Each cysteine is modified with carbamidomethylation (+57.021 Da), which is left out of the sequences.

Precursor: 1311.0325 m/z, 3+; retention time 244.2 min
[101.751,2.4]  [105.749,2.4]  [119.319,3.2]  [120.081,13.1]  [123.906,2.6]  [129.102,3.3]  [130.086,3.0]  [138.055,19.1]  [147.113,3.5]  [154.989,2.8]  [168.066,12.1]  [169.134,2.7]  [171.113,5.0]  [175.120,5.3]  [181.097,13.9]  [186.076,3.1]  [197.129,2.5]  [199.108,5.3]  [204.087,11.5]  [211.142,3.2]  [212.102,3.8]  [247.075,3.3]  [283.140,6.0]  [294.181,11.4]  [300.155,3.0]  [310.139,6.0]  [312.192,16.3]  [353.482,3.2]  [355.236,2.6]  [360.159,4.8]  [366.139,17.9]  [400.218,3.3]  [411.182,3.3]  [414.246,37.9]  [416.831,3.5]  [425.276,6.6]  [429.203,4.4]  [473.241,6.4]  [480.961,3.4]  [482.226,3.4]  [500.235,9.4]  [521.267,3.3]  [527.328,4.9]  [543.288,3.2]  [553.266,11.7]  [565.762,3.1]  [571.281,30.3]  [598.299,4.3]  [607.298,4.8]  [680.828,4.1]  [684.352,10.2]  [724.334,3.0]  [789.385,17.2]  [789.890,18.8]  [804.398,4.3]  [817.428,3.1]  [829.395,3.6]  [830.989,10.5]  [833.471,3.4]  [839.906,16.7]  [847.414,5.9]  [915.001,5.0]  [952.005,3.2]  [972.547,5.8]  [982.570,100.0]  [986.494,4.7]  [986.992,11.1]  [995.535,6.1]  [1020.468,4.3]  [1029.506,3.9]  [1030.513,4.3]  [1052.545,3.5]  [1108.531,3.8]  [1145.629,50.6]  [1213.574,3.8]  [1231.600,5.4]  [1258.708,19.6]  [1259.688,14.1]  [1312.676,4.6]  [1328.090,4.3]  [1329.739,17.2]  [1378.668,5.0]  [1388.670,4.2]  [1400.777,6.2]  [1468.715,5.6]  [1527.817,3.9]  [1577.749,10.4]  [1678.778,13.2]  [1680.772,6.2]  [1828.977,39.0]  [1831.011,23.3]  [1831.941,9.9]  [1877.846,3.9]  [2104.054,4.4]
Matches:
1. LPCLSPPTYTTFQATPTLIPTETAALYPSSALLPAAR (fairly high, 90%)
PTMs: only the fixed ones
Chemical formula: C180H284N42O54S
Mass error: +6.8 ppm
Explained intensity: 50%
Bonds covered: 15 of 36
Species: Homo sapiens
Ions assigned: 982.570 y10, 1145.629 y11, 1828.977 y18, 414.246 y4, 571.281 b5, 1258.708 y12, 1329.739 y13, 312.192 y6-17^2, 181.097 PT-18 internal, 120.081 imm. F, 1577.749 b14, 500.235 PTETA internal, 425.276 PTLI internal, 1400.777 y14, 1231.600 b11, 199.108 PT internal, 175.120 y1, 171.113 PT-28 internal, 1378.668 b12, 915.001 y18^2, 527.328 y5, 1030.513 b9+i, 1029.506 b9, 1213.574 b11-18, 211.142 b2, 300.155 TPT internal

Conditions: The sample was prepared from Homo sapiens. Proteins were digested with trypsin. Dissociation method: HCD.